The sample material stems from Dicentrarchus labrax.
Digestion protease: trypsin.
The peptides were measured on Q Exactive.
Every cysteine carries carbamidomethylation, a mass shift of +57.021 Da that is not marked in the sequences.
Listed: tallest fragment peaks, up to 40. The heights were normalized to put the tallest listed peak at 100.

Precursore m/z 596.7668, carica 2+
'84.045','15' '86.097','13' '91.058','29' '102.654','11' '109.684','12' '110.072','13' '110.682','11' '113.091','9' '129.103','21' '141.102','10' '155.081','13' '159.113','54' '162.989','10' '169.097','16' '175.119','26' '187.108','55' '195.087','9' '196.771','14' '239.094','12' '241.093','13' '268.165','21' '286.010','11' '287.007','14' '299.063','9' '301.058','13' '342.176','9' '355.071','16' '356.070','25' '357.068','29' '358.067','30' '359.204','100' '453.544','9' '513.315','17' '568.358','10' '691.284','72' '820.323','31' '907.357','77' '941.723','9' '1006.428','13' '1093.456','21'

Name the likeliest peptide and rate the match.
1. VSVSEGCDPSR: almost certain, 99%

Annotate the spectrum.
imm(E-H2O) (84.045) | a2 (159.113) | b2-H2O (169.097) | y1 (175.119) | b2 (187.108) | b3-H2O (268.165) | y3-NH3 (342.176) | y3 (359.204) | y6 (691.284) | y7 (820.323) | y8 (907.357) | y9 (1006.428) | y10 (1093.456)

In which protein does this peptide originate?
Filamin B (flnbl, A0A8C4EKW6), residues 1336 to 1346; the same sequence is also encoded elsewhere (other genes: 1).

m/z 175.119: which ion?
m/z 175.119 corresponds to y1, i.e. the last residue (R), charge 1+.

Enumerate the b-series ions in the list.
b2.